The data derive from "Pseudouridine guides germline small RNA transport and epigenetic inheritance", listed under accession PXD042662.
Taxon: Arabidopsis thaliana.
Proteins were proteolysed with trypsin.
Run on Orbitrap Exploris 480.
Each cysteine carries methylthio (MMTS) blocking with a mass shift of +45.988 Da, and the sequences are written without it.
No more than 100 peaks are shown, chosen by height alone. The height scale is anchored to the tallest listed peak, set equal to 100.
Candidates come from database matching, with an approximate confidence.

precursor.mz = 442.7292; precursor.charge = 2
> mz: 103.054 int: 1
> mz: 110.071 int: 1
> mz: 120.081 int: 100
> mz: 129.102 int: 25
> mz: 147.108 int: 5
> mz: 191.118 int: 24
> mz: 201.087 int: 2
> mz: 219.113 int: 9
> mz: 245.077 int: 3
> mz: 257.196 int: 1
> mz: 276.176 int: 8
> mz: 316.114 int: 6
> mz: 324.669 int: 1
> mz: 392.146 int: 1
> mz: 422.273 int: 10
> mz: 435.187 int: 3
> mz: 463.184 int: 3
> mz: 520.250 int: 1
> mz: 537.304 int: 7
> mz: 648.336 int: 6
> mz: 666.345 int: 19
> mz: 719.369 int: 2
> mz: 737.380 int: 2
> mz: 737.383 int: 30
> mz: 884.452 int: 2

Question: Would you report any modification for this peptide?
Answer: None.

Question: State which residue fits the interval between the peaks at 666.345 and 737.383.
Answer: Gap: 71.038 | Match: alanine (A) | Residue mass: 71.037

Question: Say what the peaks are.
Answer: imm. F at 120.081, y6 at 737.383, y1-18 at 129.102, a2 at 191.118, y5 at 666.345, y3 at 422.273, b2 at 219.113, y4 at 537.304, internal AED at 316.114, y5-18 at 648.336, internal ED at 245.077, b4 at 463.184, a4 at 435.187, internal AE at 201.087, y6-18 at 719.369, p at 884.452, y5-18^2+ at 324.669, y2-18 at 257.196, internal EDF at 392.146

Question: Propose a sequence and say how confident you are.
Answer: FAEDFKK (confidence 99%)

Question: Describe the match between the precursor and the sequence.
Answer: Using the theoretical m/z of 442.7293, one obtains an error of -0.1 ppm.

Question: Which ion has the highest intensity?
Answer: Peak at m/z 120.081, assigned imm. F: the immonium ion of phenylalanine.

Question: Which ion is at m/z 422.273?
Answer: The identity of the m/z 422.273 peak is y3: the last 3 residues (FKK), charge 1+.